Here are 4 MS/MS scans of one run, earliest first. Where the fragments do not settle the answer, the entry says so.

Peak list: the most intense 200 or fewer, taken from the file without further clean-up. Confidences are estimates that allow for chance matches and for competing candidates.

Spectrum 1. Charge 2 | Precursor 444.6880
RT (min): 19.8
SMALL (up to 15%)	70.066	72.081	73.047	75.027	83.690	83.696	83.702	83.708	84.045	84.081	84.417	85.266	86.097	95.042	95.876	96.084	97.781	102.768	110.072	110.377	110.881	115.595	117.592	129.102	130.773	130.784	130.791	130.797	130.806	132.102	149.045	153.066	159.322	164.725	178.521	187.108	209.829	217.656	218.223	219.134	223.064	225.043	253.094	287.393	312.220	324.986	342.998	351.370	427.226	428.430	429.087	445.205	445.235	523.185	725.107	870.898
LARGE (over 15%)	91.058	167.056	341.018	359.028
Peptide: no confident match

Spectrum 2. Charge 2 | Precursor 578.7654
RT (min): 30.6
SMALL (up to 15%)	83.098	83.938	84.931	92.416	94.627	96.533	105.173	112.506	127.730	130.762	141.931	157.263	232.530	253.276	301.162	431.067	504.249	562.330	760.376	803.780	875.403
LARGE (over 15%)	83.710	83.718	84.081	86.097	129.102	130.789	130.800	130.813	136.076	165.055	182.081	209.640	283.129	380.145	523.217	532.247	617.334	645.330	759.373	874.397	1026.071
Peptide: GSRGSSLNDTY (confidence 0.98)
Identified fragments: 86.097: Imm-L/I, 136.076: Imm-Y, 182.081: y1, 283.129: y2, 301.162: b3, 380.145: y3-H2O, 504.249: a6, 532.247: b6, 617.334: a7, 645.330: b7, 759.373: b8, 760.376: b8 isotope, 874.397: b9, 875.403: b9 isotope

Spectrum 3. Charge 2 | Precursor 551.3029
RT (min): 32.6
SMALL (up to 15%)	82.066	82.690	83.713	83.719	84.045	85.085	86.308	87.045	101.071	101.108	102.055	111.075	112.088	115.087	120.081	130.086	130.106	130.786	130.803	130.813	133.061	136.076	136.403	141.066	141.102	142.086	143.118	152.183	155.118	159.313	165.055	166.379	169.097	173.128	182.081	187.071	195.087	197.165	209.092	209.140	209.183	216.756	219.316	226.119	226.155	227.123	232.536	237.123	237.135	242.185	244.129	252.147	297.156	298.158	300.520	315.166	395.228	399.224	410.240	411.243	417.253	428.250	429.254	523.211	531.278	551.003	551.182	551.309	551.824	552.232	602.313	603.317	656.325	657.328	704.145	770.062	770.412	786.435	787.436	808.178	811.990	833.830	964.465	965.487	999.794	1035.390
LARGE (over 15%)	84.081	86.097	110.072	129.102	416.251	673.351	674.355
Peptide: unidentified

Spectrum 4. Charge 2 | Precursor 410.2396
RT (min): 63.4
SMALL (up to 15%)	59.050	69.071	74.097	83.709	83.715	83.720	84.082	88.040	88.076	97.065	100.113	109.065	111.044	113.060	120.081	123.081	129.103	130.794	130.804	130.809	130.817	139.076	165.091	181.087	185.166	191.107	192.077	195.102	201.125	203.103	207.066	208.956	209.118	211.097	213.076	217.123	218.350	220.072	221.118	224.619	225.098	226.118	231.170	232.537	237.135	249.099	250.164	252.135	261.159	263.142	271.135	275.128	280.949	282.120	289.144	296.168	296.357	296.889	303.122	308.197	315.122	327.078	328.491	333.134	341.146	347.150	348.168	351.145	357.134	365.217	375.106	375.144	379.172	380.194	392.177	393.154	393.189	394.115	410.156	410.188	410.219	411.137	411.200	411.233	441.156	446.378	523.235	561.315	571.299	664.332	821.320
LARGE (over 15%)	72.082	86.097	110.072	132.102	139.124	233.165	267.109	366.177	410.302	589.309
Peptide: HSGPPIVI (confidence 0.60) / none of these (confidence 0.40)
Identified fragments: 72.082: Imm-V, 86.097: Imm-L/I, 110.072: Imm-H, 132.102: y1, 181.087: b4-H2O++, 225.098: b2, 231.170: y2, 252.135: internal GPP, 282.120: b3, 308.197: internal PPI, 365.217: internal GPPI, 379.172: b4, 561.315: a6, 571.299: b6-H2O, 589.309: b6

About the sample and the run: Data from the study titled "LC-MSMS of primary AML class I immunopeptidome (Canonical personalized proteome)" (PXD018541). Species of origin: Homo sapiens. Experimental condition: material: leukemic blasts; clinical group: acute myeloid leukemia; extract: MHC class I peptides. The experiment did not involve protease digestion of the sample. Measured on Q Exactive HF.